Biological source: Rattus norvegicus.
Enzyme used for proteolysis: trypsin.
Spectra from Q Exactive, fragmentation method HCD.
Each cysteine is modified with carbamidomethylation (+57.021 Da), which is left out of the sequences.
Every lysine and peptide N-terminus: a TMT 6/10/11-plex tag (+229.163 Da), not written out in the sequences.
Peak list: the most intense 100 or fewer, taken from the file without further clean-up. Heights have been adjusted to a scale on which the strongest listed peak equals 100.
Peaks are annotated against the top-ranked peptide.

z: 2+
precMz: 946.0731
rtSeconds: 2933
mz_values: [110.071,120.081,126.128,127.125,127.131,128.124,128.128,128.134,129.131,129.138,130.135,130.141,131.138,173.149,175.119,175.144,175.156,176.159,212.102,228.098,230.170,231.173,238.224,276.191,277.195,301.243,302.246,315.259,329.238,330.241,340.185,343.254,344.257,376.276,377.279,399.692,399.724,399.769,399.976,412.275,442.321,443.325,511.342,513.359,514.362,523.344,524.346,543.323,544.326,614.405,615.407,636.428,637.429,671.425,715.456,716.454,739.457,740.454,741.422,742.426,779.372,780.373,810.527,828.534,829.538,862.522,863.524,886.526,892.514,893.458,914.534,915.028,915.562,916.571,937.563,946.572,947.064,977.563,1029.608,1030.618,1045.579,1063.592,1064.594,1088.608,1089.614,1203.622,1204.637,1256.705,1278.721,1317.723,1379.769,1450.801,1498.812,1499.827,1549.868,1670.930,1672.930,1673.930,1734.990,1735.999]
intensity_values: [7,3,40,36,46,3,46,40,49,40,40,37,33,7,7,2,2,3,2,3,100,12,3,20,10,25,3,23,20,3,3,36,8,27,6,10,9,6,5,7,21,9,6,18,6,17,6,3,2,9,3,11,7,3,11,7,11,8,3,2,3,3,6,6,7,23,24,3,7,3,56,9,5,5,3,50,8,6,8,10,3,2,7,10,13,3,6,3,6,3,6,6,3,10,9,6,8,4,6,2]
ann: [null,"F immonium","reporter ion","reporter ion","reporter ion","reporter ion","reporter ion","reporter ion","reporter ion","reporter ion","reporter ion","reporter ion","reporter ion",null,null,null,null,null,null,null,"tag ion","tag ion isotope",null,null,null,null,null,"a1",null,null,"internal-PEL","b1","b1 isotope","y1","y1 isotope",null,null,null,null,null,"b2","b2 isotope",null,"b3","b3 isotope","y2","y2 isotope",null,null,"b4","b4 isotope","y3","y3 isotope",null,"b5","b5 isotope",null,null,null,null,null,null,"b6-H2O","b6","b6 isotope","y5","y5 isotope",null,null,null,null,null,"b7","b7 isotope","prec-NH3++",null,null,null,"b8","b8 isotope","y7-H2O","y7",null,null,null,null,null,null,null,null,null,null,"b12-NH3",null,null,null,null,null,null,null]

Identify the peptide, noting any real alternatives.
IVATTLSNPELFK [99%]

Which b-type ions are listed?
b1, b2, b3, b4, b5, b6, b7 and b8.